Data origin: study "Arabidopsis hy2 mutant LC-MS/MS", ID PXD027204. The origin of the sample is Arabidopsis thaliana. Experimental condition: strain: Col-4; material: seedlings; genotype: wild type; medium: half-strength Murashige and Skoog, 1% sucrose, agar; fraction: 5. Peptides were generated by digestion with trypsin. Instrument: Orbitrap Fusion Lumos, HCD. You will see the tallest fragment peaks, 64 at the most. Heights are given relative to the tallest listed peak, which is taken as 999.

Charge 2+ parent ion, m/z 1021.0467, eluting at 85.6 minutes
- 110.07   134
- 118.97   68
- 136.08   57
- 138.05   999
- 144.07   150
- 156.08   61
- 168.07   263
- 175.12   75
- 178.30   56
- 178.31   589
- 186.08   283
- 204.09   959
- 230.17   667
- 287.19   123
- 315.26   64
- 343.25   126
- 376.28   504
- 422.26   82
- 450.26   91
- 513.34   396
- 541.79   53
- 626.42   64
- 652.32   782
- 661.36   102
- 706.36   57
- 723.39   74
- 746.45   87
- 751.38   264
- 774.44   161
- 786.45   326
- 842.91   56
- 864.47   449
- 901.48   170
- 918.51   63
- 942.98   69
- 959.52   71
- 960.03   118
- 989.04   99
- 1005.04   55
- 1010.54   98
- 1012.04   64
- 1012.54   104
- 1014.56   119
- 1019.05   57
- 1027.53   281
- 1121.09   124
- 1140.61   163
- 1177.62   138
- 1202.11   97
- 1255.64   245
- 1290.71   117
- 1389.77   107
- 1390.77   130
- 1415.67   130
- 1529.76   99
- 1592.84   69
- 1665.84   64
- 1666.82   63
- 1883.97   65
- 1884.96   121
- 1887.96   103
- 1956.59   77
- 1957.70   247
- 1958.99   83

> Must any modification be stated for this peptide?
Yes, namely a TMT 6/10/11-plex tag on the N-terminus, carbamidomethylation on C10 and a TMT 6/10/11-plex tag on K13.

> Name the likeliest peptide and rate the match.
1) [TMT6plex]-GYSDVLYLDC[Carbamidomethyl]LHK[TMT6plex] (almost certain, 99%)

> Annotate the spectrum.
y1 at 376.28, y2 at 513.34, y3 at 626.42, y4 at 786.45, y5 at 901.48, y6 at 1014.56, y7 at 1177.62, y8 at 1290.71, y9 at 1389.77, b1 at 287.19, b2 at 450.26, b4 at 652.32, b5 at 751.38, b6 at 864.47, b7 at 1027.53, b8 at 1140.61, b9 at 1255.64, b10 at 1415.67, a2 at 422.26, a5 at 723.39, precursor-H2O^2 at 1012.04, precursor-NH3^2 at 1012.54, H immonium at 110.07, Y immonium at 136.08, cleaved tag at 230.17, y9 iso1 at 1390.77